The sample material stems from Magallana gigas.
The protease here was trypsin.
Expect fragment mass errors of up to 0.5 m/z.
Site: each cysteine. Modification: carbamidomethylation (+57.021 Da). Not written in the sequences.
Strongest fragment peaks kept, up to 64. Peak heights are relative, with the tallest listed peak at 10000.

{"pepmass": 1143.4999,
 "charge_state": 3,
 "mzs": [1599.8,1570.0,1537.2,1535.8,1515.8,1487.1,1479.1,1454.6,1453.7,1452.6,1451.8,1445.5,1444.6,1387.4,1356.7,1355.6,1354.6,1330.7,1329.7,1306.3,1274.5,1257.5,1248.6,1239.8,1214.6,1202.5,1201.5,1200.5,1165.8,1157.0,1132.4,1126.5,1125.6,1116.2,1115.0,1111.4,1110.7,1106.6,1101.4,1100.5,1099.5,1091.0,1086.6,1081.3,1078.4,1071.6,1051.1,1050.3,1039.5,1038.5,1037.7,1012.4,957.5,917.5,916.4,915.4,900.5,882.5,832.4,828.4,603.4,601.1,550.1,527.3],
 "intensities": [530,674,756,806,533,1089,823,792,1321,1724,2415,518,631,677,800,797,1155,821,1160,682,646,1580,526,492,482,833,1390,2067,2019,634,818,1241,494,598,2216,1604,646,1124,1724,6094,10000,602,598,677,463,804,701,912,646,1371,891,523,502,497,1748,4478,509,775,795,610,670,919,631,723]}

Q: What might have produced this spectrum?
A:
1) KVEVAPEEEDNNPFAEDADETPSPSQEDSPR [99%]

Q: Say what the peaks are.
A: 1099.5 = y10 | 1100.5 = y10 isotope | 915.4 = y8 | 1451.8 = y26^2+ or b13 | 1115.0 = b20^2+ | 1200.5 = y11 | 1165.8 = b21^2+ | 916.4 = y8 isotope | 1257.5 = b23^2+ | 1201.5 = y11 isotope | 1126.5 = b10 | 1329.7 = y12 | 1354.6 = b12 | 1487.1 = y27^2+ | 601.1 = y11^2+ | 1050.3 = b19^2+ | 1330.7 = y12 isotope | 1535.8 = b28^2+ | 1355.6 = b12 isotope | 882.5 = b8 | 527.3 = b5 | 1306.3 = b24^2+ | 603.4 = y5 | 1444.6 = y13 | 1515.8 = y14 | 1248.6 = b23-H2O^2+ | 1445.5 = y13 isotope | 957.5 = b17^2+

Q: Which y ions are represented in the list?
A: y5, y8, y10, y11, y12, y13, y14 and y27.

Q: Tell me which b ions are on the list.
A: b5, b8, b10, b12, b17, b19, b20, b21, b23, b24 and b28.